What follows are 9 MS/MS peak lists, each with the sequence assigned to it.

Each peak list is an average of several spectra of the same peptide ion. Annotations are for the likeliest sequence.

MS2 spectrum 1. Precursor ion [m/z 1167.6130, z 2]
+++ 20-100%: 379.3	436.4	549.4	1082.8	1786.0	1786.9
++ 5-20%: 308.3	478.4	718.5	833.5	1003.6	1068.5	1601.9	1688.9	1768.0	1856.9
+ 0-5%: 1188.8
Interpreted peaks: b5 478.4 | b6 549.4 | y6 718.5 | y7 833.5 | y9 1003.6 | y23 2+ 1082.8 | y17 1601.9 | y18 1688.9 | y19-H2O 1768.0 | y19 1786.0 | y19 isotope 1786.9 | y20 1856.9
Best candidate: LGPPLAPSGGGGGEALGLDLEVETK
Conf.: probable
Other candidates: none in contention
PTMs: none | Chemical formula: C102H168N26O36 | Explained intensity: 81% | Order taken from the database: L1-G2, P3-L5, G9-L16, G17-L18, L20-K25

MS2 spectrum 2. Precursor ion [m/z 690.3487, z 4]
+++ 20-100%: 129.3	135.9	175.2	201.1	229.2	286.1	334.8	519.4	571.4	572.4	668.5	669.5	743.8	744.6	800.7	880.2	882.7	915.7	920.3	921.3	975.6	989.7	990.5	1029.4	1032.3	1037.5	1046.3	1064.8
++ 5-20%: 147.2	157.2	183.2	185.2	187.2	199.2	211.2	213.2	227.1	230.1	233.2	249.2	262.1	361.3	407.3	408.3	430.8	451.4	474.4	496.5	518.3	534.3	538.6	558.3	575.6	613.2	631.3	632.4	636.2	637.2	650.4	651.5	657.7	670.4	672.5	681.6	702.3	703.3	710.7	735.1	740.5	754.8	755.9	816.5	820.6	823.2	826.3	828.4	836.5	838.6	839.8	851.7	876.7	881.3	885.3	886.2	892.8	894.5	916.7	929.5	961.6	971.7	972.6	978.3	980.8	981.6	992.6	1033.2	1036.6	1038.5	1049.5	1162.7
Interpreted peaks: Y immonium 135.9 | y1-H2O 157.2 | y1 175.2 | a2 249.2 | y2 262.1 | y6 2+ 334.8 | y3 361.3 | y4 474.4 | y5 571.4 | y5 isotope 572.4 | b5 631.3 | y6 668.5 | y6 isotope 669.5 | b6 702.3 | b7 or b14 2+ 816.5 | y8 838.6 | y16 2+ 880.2 | y17 2+ 915.7 | b8 929.5 | b18 2+ 989.7 | y19 2+ 1029.4 | b19 2+ 1046.3 | y20 2+ 1064.8
Best candidate: LYGC[Carbamidomethyl]HANIAYSRPQSSDGLPPLVSR
Conf.: secure
Other candidates: none in contention
PTMs: carbamidomethylation on C4 | Chemical formula: C120H188N36O37S | Explained intensity: 38% | Order taken from the database: L1-H5, N7-I8, Y10-D17

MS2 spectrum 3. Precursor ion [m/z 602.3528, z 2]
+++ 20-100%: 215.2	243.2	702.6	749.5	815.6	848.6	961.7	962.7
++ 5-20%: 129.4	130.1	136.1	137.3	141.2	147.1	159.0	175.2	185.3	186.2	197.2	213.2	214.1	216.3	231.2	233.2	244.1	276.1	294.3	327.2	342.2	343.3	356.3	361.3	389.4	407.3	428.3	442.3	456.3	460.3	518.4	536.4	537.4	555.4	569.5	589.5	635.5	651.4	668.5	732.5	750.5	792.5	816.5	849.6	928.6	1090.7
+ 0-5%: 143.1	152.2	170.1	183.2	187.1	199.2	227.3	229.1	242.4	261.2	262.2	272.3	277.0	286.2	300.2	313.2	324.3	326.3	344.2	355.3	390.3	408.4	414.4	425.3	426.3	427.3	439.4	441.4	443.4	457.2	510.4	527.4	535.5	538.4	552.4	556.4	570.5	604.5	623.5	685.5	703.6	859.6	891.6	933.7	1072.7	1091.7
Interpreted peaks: y1 147.1 | a2 215.2 | b2 243.2 | y2 294.3 | b3 356.3 | y3-H2O 389.4 | y3 407.3 | y3 isotope 408.4 | a4 427.3 | y4-H2O 518.4 | y4 536.4 | y4 isotope 537.4 | b5-NH3 552.4 | b5 569.5 | y5 635.5 | b6-NH3 651.4 | b6 668.5 | y6-NH3 732.5 | y6 749.5 | y6 isotope 750.5 | y7 848.6 | y7 isotope 849.6 | y8 961.7 | y8 isotope 962.7 | y9-H2O 1072.7 | y9 1090.7 | y9 isotope 1091.7
Best candidate: LEIVNVELFK
Conf.: secure
Other candidates: none in contention
PTMs: none | Chemical formula: C57H94N12O16 | Explained intensity: 54% | Order taken from the database: none

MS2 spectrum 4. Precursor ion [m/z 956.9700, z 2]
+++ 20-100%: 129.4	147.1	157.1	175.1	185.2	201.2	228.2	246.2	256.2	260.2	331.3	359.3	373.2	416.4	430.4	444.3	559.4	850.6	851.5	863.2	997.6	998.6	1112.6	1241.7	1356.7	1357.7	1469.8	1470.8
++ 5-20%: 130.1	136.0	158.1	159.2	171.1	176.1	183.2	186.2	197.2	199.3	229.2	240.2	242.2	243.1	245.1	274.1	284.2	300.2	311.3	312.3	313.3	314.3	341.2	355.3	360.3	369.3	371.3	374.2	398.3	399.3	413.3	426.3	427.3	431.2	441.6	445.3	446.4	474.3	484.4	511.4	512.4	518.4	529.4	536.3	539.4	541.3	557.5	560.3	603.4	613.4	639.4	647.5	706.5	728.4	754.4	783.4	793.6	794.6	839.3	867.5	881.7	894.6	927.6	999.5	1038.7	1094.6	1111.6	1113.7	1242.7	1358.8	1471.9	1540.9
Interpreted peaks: y1-NH3 130.1 | y1 147.1 | b2 171.1 | y2 246.2 | b3-H2O 355.3 | y3 359.3 | b3 373.2 | b3 isotope 374.2 | y4-NH3 413.3 | a4 416.4 | b4-H2O 426.3 | y4 430.4 | y4 isotope 431.2 | b4 444.3 | b4 isotope 445.3 | a5 529.4 | b5-H2O 539.4 | y5 559.4 | y6 706.5 | b7-H2O 783.4 | y7 793.6 | y8 850.6 | y8 isotope 851.5 | y9 997.6 | y9 isotope 998.6 | y10-H2O 1094.6 | y10 1112.6 | y10 isotope 1113.7 | y11 1241.7 | y11 isotope 1242.7 | y12 1356.7 | y12 isotope 1357.7 | y13 1469.8 | y13 isotope 1470.8 | y14 1540.9
Best candidate: LGW[Oxidation]AIDEDFGSFEALVK
Conf.: secure
Other candidates: none in contention
PTMs: oxidation on W3 | Chemical formula: C89H129N19O28 | Explained intensity: 47% | Order taken from the database: L1-G2

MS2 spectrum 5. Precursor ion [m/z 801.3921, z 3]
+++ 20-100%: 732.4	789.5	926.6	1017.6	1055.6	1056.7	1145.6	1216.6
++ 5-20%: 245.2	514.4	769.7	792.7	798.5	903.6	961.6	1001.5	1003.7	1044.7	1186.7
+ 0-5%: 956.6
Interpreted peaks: y2-NH3 245.2 | y6 732.4 | y7 789.5 | b15-H2O 2+ 798.5 | b8 926.6 | y9 1017.6 | b9 1055.6 | b9 isotope 1056.7 | y11 1145.6 | b10 1186.7 | y12 1216.6
Best candidate: LARDEIVEEMAGADLGNDLQSR
Conf.: probable
Other candidates: none in contention
PTMs: none | Chemical formula: C98H164N30O38S | Explained intensity: 80% | Order taken from the database: L1-E8, G12-A13, D14-L15, N17-R22

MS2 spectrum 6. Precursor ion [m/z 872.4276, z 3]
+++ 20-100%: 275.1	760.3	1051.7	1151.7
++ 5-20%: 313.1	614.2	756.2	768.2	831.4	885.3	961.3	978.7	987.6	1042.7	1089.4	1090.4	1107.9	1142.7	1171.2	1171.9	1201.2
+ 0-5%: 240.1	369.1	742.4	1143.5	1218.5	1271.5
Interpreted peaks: y2 275.1 | y7-H2O 742.4 | y7 760.3 | y21 3+ 768.2 | y8 831.4 | y19-H2O 2+ 1042.7 | y19 2+ 1051.7 | y10 1089.4 | y10 isotope 1090.4 | y21-H2O 2+ 1142.7 | y21 2+ 1151.7 | b22 2+ 1171.2 | y22 2+ 1201.2
Best candidate: LTVAEPSKEENAEKEEAPASDDKK
Conf.: probable
Other candidates: none in contention
PTMs: none | Chemical formula: C109H179N29O45 | Explained intensity: 78% | Order taken from the database: L1-T2, A4-E5, P6-K14, P18-D22

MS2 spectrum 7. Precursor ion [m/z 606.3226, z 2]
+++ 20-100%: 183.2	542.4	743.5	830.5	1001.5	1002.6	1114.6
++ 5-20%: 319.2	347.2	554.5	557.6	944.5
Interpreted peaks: a2 183.2 | y6-NH3 554.5 | y8 743.5 | y9 830.5 | y10 944.5 | y11 1001.5 | y11 isotope 1002.6 | y12 1114.6
Best candidate: PLGNSTAGQPAAK
Conf.: probable
Other candidates: none in contention
PTMs: none | Chemical formula: C51H86N16O18 | Explained intensity: 76% | Order taken from the database: T6-K13

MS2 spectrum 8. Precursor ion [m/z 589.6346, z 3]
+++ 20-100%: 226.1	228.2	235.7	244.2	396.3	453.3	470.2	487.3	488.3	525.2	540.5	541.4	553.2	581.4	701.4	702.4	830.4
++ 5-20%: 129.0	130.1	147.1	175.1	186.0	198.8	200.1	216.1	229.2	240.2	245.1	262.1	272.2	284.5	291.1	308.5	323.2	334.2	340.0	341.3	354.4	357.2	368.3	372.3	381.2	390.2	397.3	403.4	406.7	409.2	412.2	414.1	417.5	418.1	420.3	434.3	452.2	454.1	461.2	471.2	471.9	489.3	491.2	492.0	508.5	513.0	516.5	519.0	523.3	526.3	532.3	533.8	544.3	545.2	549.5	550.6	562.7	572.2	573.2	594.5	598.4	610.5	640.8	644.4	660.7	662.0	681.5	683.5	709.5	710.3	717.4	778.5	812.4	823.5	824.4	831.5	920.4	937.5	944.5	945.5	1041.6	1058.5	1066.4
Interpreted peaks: y1 175.1 | b4 2+ 198.8 | b2 228.2 | y4 2+ or y2-H2O 244.2 | y2 262.1 | a4 368.3 | y3-H2O 372.3 | y3 390.2 | b4 396.3 | b4 isotope 397.3 | b8-H2O 2+ 403.4 | b8 2+ 412.2 | b5 453.3 | b5 isotope 454.1 | y4-NH3 470.2 | y4-NH3 isotope 471.2 | y4 487.3 | y4 isotope 488.3 | b10 2+ 533.8 | b6 581.4 | b12 2+ 640.8 | y6-H2O 683.5 | y6 701.4 | y6 isotope 702.4 | y7-H2O 812.4 | b8 823.5 | b8 isotope 824.4 | y7 830.4 | y7 isotope 831.5 | b9 937.5 | y8 944.5 | y8 isotope 945.5 | y9 1058.5 | b10 1066.4
Best candidate: RAPAGQQNNELTPQSR
Conf.: secure
Other candidates: none in contention
PTMs: none | Chemical formula: C71H119N27O26 | Explained intensity: 53% | Order taken from the database: R1-A2, P3-A4, L11-T12

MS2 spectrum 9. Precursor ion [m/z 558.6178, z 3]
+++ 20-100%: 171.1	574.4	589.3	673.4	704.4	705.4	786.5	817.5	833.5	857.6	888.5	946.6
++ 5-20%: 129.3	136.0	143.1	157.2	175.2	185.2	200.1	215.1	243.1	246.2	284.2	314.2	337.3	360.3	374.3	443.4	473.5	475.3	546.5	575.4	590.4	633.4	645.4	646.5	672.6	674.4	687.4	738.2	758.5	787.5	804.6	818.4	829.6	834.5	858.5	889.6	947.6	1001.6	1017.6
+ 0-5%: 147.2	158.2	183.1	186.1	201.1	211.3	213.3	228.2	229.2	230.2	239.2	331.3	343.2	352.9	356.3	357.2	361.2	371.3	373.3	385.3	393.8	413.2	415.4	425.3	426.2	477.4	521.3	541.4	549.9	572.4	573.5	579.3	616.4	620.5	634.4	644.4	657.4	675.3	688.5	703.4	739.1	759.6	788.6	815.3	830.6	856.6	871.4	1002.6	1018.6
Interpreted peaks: y1-H2O 157.2 | y1 175.2 | y2 246.2 | b3 356.3 | y3 360.3 | y3 isotope 361.2 | b7 2+ 393.8 | b4-H2O 425.3 | b4 443.4 | y4 475.3 | y5-NH3 572.4 | b5 574.4 | b5 isotope 575.4 | y5 589.3 | y5 isotope 590.4 | y11 2+ 616.4 | a6 645.4 | b6 673.4 | b6 isotope 674.4 | y6 704.4 | y6 isotope 705.4 | b7 786.5 | b7 isotope 787.5 | y7 817.5 | y7 isotope 818.4 | b8 857.6 | b8 isotope 858.5 | y8 888.5 | y8 isotope 889.6 | y9 1001.6 | y9 isotope 1002.6
Best candidate: RAQSMVLALDNDNAR
Conf.: secure
Other candidates: none in contention
PTMs: none | Chemical formula: C67H116N24O24S | Explained intensity: 54% | Order taken from the database: R1-Q3

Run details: Species sampled: Zea mays. Fragment ions were generated by HCD. Fragment tolerance: 0.5 m/z.